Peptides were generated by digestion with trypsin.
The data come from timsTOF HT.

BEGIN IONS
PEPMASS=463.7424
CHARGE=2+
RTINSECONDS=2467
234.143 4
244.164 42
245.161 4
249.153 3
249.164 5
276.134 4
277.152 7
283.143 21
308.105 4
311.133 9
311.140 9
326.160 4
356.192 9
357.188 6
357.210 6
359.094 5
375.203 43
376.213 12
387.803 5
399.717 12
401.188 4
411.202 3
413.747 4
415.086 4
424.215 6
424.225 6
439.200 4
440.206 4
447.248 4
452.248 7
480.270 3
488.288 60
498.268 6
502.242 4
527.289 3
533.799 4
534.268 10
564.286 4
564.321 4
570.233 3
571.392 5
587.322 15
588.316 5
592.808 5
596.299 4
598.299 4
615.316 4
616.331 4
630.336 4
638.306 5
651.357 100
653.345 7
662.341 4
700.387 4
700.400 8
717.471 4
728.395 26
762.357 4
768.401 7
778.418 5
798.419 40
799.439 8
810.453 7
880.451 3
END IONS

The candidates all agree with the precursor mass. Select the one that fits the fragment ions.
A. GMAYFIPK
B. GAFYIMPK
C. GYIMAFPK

The answer is B, GAFYIMPK.

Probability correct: 0.98
Peak annotations: 244.164 is y2+, 276.134 is b3+, 277.152 is internal YI, 283.143 is internal FY-CO, 311.140 is internal FY, 375.203 is y3+, 399.717 is y6++, 411.202 is a4+, 424.225 is internal FYI, 439.200 is b4+, 488.288 is y4+, 534.268 is b5-H2O+, 651.357 is y5+, 762.357 is b7-H2O+, 798.419 is y6+